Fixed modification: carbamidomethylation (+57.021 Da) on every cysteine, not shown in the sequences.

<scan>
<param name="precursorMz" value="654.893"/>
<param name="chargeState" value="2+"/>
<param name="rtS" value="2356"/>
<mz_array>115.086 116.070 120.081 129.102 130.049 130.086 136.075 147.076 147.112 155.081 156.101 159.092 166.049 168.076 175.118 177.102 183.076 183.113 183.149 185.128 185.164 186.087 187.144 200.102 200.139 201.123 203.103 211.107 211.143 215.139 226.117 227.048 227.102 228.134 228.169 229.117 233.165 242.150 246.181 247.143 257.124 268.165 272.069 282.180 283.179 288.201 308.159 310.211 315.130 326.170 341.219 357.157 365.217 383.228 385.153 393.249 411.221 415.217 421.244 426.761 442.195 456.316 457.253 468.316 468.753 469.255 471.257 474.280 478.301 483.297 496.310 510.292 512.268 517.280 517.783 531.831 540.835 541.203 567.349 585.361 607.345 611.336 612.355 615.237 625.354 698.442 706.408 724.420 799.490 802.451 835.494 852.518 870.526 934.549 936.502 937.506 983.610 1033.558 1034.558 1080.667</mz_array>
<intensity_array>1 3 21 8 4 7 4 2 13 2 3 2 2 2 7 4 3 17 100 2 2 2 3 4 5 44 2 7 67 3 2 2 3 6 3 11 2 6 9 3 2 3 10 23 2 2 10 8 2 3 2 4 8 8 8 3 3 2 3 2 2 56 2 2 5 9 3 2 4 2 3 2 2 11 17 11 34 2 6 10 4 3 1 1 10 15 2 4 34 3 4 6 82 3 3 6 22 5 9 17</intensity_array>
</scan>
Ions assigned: 183.149: internal PL-28, 870.526: y8, 211.143: internal PL, 456.316: y4, 201.123: a2, 540.835: y10(2+), 799.490: y7, 282.180: internal PLA, 983.610: y9, 1080.667: y10, 698.442: y6, 147.112: y1, 229.117: b2, 531.831: y10-18(2+), 308.159: b3-18, 625.354: internal PLATLE, 585.361: y5, 246.181: y2, 129.102: y1-18, 383.228: internal PLAT, 310.211: internal VPL, 130.086: y1-17, 211.107: b2-18, 567.349: y5-18, 852.518: y8-18, 724.420: b7, 611.336: b6, 187.144: internal TL-28, 326.170: b3, 215.139: internal TL, 421.244: b4-18, 227.102: internal EP, 228.169: y2-18, 496.310: internal PLATL, 510.292: b5, 185.128: internal LA, 415.217: internal ATLE, 706.408: b7-18, 426.761: y8-18(2+)
Candidate: EVPLATLEPLVK [0.99]
Modifications: none; Elemental formula: C61H105N13O18; Calculated monoisotopic mass: 1307.7701 Da; Share of listed intensity explained: 71%; Backbone bonds with an ion: 9 of 11; Source protein: Neuroserpin (SERPINI1, Q99574); Position in protein: 261-272; Protein's organism: Homo sapiens; Order taken from the database: E1-V2, P9-L10

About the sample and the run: Sample origin: Homo sapiens. Sample conditions: material: urine; clinical group: healthy; extract: protein fraction (ultrafiltration retentate, digested); fraction: fraction 3-5; method: LC-MS/MS, Q Exactive. For these spectra the fragmentation method was HCD.